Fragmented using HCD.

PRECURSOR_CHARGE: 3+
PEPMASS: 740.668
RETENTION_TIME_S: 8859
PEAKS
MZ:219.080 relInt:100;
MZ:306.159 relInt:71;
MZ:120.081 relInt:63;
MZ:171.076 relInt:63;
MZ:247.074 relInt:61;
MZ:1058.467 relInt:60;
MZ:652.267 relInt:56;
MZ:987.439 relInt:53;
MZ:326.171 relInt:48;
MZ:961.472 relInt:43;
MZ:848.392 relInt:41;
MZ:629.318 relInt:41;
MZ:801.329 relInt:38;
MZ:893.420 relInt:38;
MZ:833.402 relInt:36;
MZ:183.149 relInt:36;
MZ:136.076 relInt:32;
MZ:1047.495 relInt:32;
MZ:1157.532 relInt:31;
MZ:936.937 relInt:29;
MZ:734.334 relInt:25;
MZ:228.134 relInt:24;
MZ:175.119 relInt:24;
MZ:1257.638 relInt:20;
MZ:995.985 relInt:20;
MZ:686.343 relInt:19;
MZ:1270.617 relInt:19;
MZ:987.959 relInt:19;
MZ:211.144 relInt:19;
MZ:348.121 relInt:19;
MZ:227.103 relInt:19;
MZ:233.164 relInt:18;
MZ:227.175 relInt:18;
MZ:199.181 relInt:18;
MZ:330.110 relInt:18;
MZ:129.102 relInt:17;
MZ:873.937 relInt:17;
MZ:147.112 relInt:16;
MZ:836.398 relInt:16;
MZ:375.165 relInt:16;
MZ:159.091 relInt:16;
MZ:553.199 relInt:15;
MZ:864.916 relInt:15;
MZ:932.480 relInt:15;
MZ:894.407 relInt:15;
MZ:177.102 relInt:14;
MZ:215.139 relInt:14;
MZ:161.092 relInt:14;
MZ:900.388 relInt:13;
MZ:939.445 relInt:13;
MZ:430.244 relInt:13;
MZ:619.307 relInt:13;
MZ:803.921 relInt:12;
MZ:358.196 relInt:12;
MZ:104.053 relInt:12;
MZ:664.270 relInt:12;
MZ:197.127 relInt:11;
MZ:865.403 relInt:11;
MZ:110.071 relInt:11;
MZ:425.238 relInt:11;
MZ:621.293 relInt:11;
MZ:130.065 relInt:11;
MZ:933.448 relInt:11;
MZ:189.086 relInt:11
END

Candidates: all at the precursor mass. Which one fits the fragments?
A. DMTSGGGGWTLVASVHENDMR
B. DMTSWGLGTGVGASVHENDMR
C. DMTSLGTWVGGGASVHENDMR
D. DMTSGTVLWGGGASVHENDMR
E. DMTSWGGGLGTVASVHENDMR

A; DMTSGGGGWTLVASVHENDMR. Count of matched b and y ions: 16 for A, 11 for B, 11 for C, 12 for D and 12 for E.

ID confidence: very high, 99%
Peak assignments: 104.053 immonium M; 110.071 immonium H; 159.091 immonium W; 161.092 int. TS-CO; 171.076 int. TS-H2O; 175.119 y1; 189.086 int. TS; 197.127 int. TL-H2O; 215.139 int. TL; 219.080 a2; 247.074 b2; 306.159 y2; 330.110 b3-H2O; 348.121 b3; 664.270 y5; 686.343 y12^2+; 801.329 y6; 836.398 y15^2+; 864.916 y16^2+; 893.420 y17^2+; 900.388 y7; 936.937 y18^2+; 987.439 y8; 1058.467 y9; 1157.532 y10; 1270.617 y11